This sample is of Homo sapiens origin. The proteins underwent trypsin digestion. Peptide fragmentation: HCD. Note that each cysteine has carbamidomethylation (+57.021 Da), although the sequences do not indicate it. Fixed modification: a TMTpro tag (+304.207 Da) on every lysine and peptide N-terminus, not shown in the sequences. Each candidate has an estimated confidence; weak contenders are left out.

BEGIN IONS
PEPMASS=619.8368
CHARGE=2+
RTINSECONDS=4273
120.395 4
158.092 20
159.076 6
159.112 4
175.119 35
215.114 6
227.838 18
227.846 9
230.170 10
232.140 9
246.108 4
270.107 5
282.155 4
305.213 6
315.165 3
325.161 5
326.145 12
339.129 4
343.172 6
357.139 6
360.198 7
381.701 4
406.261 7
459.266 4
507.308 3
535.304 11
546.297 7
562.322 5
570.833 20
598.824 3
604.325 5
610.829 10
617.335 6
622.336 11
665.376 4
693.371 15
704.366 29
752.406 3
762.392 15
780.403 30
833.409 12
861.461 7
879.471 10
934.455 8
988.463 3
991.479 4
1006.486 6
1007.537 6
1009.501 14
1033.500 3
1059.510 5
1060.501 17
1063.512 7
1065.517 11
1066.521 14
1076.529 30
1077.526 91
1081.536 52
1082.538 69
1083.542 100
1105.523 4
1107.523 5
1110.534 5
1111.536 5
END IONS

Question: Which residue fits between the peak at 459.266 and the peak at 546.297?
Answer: Gap of 87.031 observed, consistent with residue mass 87.032 for serine (S).

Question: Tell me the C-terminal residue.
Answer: R, that is, arginine.

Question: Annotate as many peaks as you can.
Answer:
158.092,y1-NH3
175.119,y1
215.114,y2-NH3
232.140,y2
246.108,SAS internal
305.213,cleaved tag
315.165,SVQ internal
343.172,y3-NH3
360.198,y3
406.261,b1
459.266,y4
507.308,a2
535.304,b2
546.297,y5
604.325,b3-H2O
610.829,prec-H2O²⁺
617.335,y6
622.336,b3
665.376,a4
693.371,b4
704.366,y7
752.406,a5
762.392,b5-H2O
780.403,b5
833.409,y8
861.461,b6-H2O
879.471,b6
1007.537,b7

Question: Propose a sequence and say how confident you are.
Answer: {"TESASVQGR": "99%"}

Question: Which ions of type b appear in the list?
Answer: b1, b2, b3, b4, b5, b6 and b7.